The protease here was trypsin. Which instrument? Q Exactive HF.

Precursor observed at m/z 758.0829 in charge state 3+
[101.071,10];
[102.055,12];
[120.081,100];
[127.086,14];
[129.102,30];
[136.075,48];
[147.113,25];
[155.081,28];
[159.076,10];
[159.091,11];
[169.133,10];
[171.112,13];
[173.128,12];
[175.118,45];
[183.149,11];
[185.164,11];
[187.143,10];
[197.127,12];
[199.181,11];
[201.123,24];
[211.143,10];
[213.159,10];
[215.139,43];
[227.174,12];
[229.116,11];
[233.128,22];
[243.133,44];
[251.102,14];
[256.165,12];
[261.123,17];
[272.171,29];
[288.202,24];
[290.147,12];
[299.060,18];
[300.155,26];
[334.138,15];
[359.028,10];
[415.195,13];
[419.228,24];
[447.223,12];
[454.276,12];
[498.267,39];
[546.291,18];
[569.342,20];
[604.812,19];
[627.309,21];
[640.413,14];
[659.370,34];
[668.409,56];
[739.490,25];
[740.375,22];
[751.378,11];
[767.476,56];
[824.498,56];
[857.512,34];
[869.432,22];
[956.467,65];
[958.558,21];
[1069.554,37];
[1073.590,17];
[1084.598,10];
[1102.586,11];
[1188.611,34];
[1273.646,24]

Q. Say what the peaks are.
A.
  668.409 b_6
  824.498 b_8
  767.476 b_7
  136.075 imm. Y
  175.118 y_1
  857.512 y_7
  1188.611 y_10
  659.370 y_5
  300.155 internal LGE
  288.202 y_2
  958.558 y_8
  569.342 b_5
  546.291 y_4
  1073.590 y_9
  640.413 a_6
  127.086 b_2-NH3 2+
  256.165 internal VVG
  102.055 imm. E
  1084.598 b_10

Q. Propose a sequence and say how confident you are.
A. RLGELVVGPYDN[+0.9840]TVVLEELR (85%)

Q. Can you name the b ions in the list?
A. b5, b6, b7, b8 and b10.

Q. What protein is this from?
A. Collagen alpha-1(XII) chain (COL12A1, Q99715), residues 1129 to 1148.